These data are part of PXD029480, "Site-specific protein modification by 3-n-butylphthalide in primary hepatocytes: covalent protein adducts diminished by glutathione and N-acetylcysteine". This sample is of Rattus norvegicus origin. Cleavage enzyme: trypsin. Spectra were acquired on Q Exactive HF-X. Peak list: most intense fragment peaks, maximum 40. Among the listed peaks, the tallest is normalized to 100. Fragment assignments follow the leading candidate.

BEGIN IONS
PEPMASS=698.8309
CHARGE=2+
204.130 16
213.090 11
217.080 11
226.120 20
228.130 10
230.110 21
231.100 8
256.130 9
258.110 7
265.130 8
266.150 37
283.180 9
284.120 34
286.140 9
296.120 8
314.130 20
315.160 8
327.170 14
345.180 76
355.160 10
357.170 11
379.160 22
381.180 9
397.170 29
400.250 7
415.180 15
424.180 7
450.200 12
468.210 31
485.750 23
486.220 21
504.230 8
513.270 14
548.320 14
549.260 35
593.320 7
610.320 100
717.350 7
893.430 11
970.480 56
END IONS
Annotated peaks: 345.18 = y4; 513.27 = y6 +PA; 610.32 = y7 +P; 893.43 = y10 +PAD; 231.10 = b2 +ET; 504.23 = b5 +TTA; 230.11 = y3-H2O; 327.17 = y4-H2O; 213.09 = b2-H2O; 314.13 = b3-H2O; 415.18 = b4-H2O; 486.22 = b5-H2O; 226.12 = int. PAG; 266.15 = int. PPA; 355.16 = int. APAD; 381.18 = int. PADP
Candidate: ETTTAPADPPAPAGT, probability 90%
Elemental formula: C59H93N15O24
Error: -3.2 ppm
Matched intensity: 50%
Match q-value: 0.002
Stretches of unproven order: E1-T2, T3-A5, P6-D8, P10-A11, P12-T15